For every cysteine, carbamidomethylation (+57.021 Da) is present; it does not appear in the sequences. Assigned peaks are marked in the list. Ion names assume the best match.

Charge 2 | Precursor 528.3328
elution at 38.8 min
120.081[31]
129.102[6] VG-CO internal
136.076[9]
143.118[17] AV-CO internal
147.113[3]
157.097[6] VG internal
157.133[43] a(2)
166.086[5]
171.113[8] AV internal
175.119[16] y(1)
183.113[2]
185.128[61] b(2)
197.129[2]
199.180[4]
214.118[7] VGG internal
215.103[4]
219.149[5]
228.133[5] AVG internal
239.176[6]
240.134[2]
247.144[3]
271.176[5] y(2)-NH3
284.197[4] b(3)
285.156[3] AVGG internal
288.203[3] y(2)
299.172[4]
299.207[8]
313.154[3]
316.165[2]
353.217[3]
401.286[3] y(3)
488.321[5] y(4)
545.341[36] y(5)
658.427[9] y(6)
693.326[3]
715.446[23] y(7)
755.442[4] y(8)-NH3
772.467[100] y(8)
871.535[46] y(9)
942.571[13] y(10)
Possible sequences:
1. LAVGGLGSIIR: confident, 99%
PTMs: none; Chemical formula: C47H86N14O13; Calculated mass: 1054.6499 Da; Error: +1.1 ppm; Protein's organism: Homo sapiens; Measured neutral mass: 1054.651 Da; Residues whose order the peaks leave open: none

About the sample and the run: The biological source of the sample is Homo sapiens. Conditions of this sample: run type: fraction series; strain: MHCC97H; material: cells; health: hepatocellular carcinoma; method: Q Exactive, data-dependent LC-MS/MS. Method used for fragmentation: HCD.